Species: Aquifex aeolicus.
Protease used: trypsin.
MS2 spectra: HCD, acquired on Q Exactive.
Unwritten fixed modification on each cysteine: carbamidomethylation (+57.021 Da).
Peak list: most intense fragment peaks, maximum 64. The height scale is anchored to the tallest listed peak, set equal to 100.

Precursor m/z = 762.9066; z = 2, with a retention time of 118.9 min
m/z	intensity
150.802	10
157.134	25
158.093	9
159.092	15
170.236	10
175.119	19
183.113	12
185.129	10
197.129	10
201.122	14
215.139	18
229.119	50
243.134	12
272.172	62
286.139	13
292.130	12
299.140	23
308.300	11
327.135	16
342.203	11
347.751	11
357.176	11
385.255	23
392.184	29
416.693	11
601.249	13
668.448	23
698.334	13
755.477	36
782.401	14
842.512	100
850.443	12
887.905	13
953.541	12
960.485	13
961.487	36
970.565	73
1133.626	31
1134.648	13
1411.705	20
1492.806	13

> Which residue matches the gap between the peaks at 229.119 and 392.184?
Spacing 163.065 -> tyrosine (Y), residue mass 163.063.

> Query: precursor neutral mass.
The value is 1523.799 Da, the product of (m/z − 1.00728) and 2.

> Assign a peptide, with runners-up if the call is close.
IDYYQSSGLIIPR 0.99

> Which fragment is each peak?
y1-NH3+ 158.09, y1+ 175.12, a2+ 201.12, b2+ 229.12, y2+ 272.17, internal-YQ 292.13, internal-YY-CO 299.14, internal-YY 327.14, y3+ 385.26, b3+ 392.18, y6+ 668.45, y7+ 755.48, y8+ 842.51, y9-NH3+ 953.54, y9+ 970.57, y10+ 1133.63, y12+ 1411.71

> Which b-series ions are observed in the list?
b2 and b3.

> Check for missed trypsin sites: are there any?
No site was missed.